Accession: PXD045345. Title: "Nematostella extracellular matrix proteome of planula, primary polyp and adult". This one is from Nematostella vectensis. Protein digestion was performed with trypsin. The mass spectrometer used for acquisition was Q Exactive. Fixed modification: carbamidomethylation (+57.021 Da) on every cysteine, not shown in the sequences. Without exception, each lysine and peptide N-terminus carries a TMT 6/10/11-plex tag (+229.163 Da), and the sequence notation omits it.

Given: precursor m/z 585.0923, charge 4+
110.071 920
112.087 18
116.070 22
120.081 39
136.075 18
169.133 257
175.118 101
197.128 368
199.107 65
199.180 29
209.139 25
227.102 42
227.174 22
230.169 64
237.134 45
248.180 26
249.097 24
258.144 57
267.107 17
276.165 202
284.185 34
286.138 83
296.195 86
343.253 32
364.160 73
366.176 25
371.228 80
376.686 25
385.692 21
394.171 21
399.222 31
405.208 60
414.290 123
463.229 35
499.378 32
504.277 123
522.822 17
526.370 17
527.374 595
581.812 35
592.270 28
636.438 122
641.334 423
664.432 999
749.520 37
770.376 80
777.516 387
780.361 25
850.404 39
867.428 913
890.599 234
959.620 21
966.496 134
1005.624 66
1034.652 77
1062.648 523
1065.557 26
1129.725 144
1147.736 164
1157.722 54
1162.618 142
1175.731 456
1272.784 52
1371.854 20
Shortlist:
1. LALHILN[Deamidated]GIPVVPEHVETR - 0.99
Precursor mass error: -0.8 ppm
Backbone bonds with an ion: 18 of 18
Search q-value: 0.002
Protein match: C2 domain-containing protein (NEMVEDRAFT_v1g148281, A7T6V1)
Location: 202-220
Protein's organism: Nematostella vectensis
Measured neutral mass: 2336.340 Da
Residues the ladder does not order: none
Labelled peaks:
- imm H, 110.071
- imm R-NH3, 112.087
- PV-CO internal, 169.133
- y1, 175.118
- PV internal, 197.128
- PE-CO internal, 199.107
- IL-CO internal, 199.180
- HV-CO internal, 209.139
- PE internal, 227.102
- IL internal, 227.174
- intact tag, 230.169
- HV internal, 237.134
- EH-H2O internal, 249.097
- EH internal, 267.107
- y2, 276.165
- LN[Deamidated]G internal, 286.138
- PVV internal, 296.195
- b1, 343.253
- PEH internal, 364.160
- EHV internal, 366.176
- y6-H2O^2, 376.686
- y6^2, 385.692
- ILN[Deamidated]G internal, 399.222
- y3, 405.208
- b2, 414.290
- VPEH internal, 463.229
- a3, 499.378
- y4, 504.277
- b8-H2O^2, 522.822
- b3, 527.374
- y10^2, 581.812
- PEHVE internal, 592.270
- a4, 636.438
- y5, 641.334
- b4, 664.432
- a5, 749.520
- y6, 770.376
- b5, 777.516
- y7-NH3, 850.404
- y7, 867.428
- b6, 890.599
- y8, 966.496
- b7, 1005.624
- a8, 1034.652
- b8, 1062.648
- y9, 1065.557
- a9, 1147.736
- b9-H2O, 1157.722
- y10, 1162.618
- b9, 1175.731
- b10, 1272.784
- b11, 1371.854